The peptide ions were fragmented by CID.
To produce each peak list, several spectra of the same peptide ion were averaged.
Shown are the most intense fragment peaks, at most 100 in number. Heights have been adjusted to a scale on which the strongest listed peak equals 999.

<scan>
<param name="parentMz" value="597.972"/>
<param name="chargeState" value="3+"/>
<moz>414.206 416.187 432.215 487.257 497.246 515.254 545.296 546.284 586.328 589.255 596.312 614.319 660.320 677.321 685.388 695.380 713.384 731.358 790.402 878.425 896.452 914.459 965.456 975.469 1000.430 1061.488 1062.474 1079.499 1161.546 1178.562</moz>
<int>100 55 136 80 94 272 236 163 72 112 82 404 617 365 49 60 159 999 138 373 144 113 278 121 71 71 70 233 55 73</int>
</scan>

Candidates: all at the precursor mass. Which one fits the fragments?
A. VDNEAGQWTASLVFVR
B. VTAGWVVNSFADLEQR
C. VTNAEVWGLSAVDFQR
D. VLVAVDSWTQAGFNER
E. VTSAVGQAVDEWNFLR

Option B, VTAGWVVNSFADLEQR. Matched b and y ions stand at 0 for A, 12 for B, 3 for C, 1 for D and 0 for E.

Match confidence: secure, 99%
Peak labels: y3-H2O at 414.21, internal-TAGW at 416.19, y3 at 432.22, a5 at 487.26, b5-H2O at 497.25, b5 at 515.25, y4 at 545.30, a6 at 586.33, b6-H2O at 596.31, b6 at 614.32, y5 at 660.32, a7 at 685.39, b7-H2O at 695.38, b7 at 713.38, y6 at 731.36, y7 at 878.43, b9-H2O at 896.45, b9 at 914.46, y8 at 965.46, y9-H2O at 1061.49, y9-NH3 at 1062.47, y9 at 1079.50, y10-NH3 at 1161.55, y10 at 1178.56